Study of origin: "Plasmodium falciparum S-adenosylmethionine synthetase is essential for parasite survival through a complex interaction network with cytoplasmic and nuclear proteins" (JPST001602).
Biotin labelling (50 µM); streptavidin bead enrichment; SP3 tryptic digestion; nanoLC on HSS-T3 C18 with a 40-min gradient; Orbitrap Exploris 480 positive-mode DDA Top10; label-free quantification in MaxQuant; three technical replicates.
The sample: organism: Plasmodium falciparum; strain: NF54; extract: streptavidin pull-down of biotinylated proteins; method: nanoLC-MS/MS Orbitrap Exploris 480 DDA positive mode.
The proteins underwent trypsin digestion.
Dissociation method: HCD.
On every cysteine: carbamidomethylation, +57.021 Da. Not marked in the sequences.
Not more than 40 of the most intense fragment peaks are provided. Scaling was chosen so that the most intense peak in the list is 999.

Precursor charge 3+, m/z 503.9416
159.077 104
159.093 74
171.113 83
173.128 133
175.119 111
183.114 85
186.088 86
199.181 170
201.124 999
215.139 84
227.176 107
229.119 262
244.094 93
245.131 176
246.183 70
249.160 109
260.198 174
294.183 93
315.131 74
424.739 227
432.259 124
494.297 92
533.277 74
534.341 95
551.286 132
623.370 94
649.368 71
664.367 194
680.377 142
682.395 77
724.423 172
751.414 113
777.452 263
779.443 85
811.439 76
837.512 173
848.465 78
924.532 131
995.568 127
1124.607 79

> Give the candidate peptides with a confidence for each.
ISANEALEHIWVK
Confidence: 0.99

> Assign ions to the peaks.
immonium W	159.093
a2	173.128
b2-18	183.114
b2	201.124
y2	246.183
int(ANE)	315.131
y3	432.259
y5	682.395
y6	811.439
y7	924.532
y8	995.568
y9	1124.607